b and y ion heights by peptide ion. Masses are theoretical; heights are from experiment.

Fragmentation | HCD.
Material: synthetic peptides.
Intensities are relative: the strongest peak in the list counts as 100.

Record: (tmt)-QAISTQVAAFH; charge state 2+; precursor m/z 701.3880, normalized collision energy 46
	156.077;100% "y1"
	303.145;10% "y2"
	358.229;30% "b1"
	374.182;2% "y3"
	429.266;51% "b2"
	445.219;1% "y4"
	542.350;34% "b3"
	629.382;22% "b4"
	730.430;11% "b5"
	858.488;23% "b6"
	957.557;5% "b7"
	1028.594;1% "b8"

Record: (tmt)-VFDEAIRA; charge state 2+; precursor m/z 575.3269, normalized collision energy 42
	246.156;20% "y2"
	329.239;42% "b1"
	359.240;22% "y3"
	430.277;40% "y4"
	476.307;15% "b2"
	530.803;10% "b7 2+"
	559.320;82% "y5"
	591.334;100% "b3"
	674.347;7% "y6"
	720.377;96% "b4"
	791.414;84% "b5"
	821.415;27% "y7"

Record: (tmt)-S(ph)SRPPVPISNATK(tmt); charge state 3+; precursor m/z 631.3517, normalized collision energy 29
	320.654;15% "b3 2+"
	369.181;3% "b4 2+"
	376.276;26% "y1"
	397.169;13% "b1"
	417.707;2% "b5 2+"
	467.241;38% "b6 2+"
	477.323;26% "y2"
	480.290;26% "y7 2+"
	515.768;9% "b7 2+"
	548.361;14% "y3"
	572.310;22% "b8 2+"
	615.826;8% "b9 2+"
	626.877;100% "y10 2+"
	640.302;30% "b3"
	662.403;13% "y4"
	672.847;10% "b10 2+"
	704.927;7% "y11 2+"
	708.366;10% "b11 2+"
	748.443;24% "y12 2+"
	749.435;37% "y5"
	862.520;6% "y6"
	933.476;4% "b6"
	959.572;23% "y7"
	1252.746;4% "y10"

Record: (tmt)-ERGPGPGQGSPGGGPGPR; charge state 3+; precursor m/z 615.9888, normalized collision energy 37
	286.671;12% "b3 2+"
	347.685;50% "y8 2+"
	363.708;12% "b5 2+"
	504.775;25% "b8 2+"
	533.286;25% "b9 2+"
	576.802;50% "b10 2+"
	597.310;25% "y7"
	653.839;12% "b12 2+"
	682.349;25% "b13 2+"
	694.363;100% "y8"
	710.860;75% "b14 2+"
	781.395;12% "y9"
	787.897;38% "b16 2+"
	836.424;12% "b17 2+"
	838.417;38% "y10"

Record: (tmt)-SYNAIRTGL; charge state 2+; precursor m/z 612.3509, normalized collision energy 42
	132.102;10% "y1"
	189.123;14% "y2"
	290.171;9% "y3"
	317.202;25% "b1"
	446.272;14% "y4"
	467.769;18% "b6 2+"
	480.266;22% "b2"
	518.293;2% "b7 2+"
	546.804;9% "b8 2+"
	559.356;6% "y5"
	594.308;72% "b3"
	630.393;8% "y6"
	665.346;100% "b4"
	744.436;9% "y7"
	778.430;24% "b5"
	907.500;13% "y8"

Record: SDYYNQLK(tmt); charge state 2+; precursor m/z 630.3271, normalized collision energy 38
	203.066;13% "b2"
	366.130;26% "b3"
	376.276;100% "y1"
	489.360;71% "y2"
	529.193;2% "b4"
	617.418;28% "y3"
	643.236;1% "b5"
	731.461;37% "y4"
	894.525;10% "y5"

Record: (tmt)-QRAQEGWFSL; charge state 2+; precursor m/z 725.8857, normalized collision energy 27
	132.102;3% "y1"
	219.134;23% "y2"
	358.229;4% "b1"
	366.202;14% "y3"
	421.738;31% "b5 2+"
	450.248;8% "b6 2+"
	514.330;3% "b2"
	543.288;45% "b7 2+"
	585.367;3% "b3"
	609.303;2% "y5"
	616.822;100% "b8 2+"
	660.338;100% "b9 2+"
	713.426;6% "b4"
	842.468;8% "b5"
	899.490;6% "b6"
	1085.569;16% "b7"

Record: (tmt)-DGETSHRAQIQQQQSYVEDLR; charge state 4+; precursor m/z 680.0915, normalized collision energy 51
	175.119;41% "y1"
	288.203;100% "y2"
	345.197;15% "b1"
	402.219;9% "b2"
	403.230;6% "y3"
	404.537;5% "b9 3+"
	428.704;6% "b6 2+"
	506.754;18% "b7 2+"
	531.261;20% "b3"
	532.273;11% "y4"
	542.273;19% "b8 2+"
	606.302;34% "b9 2+"
	631.341;11% "y5"
	632.309;11% "b4"
	662.844;8% "b10 2+"
	719.341;10% "b5"
	726.873;3% "b11 2+"
	794.404;7% "y6"
	881.436;9% "y7"

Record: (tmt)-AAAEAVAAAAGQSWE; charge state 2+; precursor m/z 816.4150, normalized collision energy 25
	148.060;5% "y1"
	301.207;3% "b1"
	334.140;57% "y2"
	421.172;34% "y3"
	549.230;8% "y4"
	572.324;9% "b4"
	606.252;20% "y5"
	643.361;23% "b5"
	677.289;26% "y6"
	742.430;85% "b6"
	748.326;26% "y7"
	813.467;62% "b7"
	819.363;12% "y8"
	884.504;91% "b8"
	890.400;8% "y9"
	955.541;100% "b9"
	1026.578;75% "b10"
	1083.600;26% "b11"
	1211.658;32% "b12"
	1298.690;28% "b13"

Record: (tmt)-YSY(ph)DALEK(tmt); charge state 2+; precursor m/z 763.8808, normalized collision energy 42
	376.276;100% "y1"
	393.234;73% "b1"
	480.266;37% "b2"
	505.318;51% "y2"
	618.402;29% "y3"
	689.440;56% "y4"
	723.295;5% "b3"
	804.466;15% "y5"
	838.322;94% "b4"
	909.359;35% "b5"
	1022.443;17% "b6"
	1047.496;3% "y6"
	1134.528;14% "y7"
	1151.486;11% "b7"

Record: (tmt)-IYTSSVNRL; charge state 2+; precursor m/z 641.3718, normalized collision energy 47
	132.102;4% "y1"
	288.203;14% "y2"
	343.254;100% "b1"
	402.246;6% "y3"
	501.314;6% "y4"
	506.318;58% "b2"
	575.825;6% "b8 2+"
	607.365;41% "b3"
	675.378;14% "y6"
	694.397;50% "b4"
	776.426;12% "y7"
	781.429;52% "b5"
	880.498;7% "b6"
	939.489;40% "y8"

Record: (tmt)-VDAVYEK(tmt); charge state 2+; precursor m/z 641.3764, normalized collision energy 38
	329.239;45% "b1"
	376.276;96% "y1"
	444.266;100% "b2"
	505.318;26% "y2"
	515.303;58% "b3"
	614.371;58% "b4"
	668.382;59% "y3"
	767.450;14% "y4"
	777.434;21% "b5"
	838.487;48% "y5"
	906.477;21% "b6"
	953.514;47% "y6"

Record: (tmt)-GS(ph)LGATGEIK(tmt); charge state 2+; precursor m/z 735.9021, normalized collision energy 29
	287.192;40% "b1"
	376.276;100% "y1"
	454.190;38% "b2"
	489.360;54% "y2"
	567.274;6% "b3"
	618.402;10% "y3"
	624.296;19% "b4"
	675.424;43% "y4"
	695.333;11% "b5"
	776.472;34% "y5"
	796.380;3% "b6"
	847.509;15% "y6"
	853.402;1% "b7"
	904.530;38% "y7"
	982.444;10% "b8"
	1017.614;35% "y8"
	1095.528;7% "b9"

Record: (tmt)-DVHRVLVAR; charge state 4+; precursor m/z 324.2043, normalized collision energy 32
	175.119;43% "y1"
	246.156;51% "y2"
	246.480;18% "b4 3+"
	279.503;2% "b5 3+"
	284.184;14% "y7 3+"
	291.166;6% "b3 2+"
	345.197;100% "b1"
	357.243;23% "y6 2+"
	369.216;56% "b4 2+"
	418.751;13% "b5 2+"
	425.772;61% "y7 2+"
	444.266;24% "b2"
	458.309;17% "y4"
	475.306;10% "y8 2+"
	557.377;19% "y5"
	581.324;7% "b3"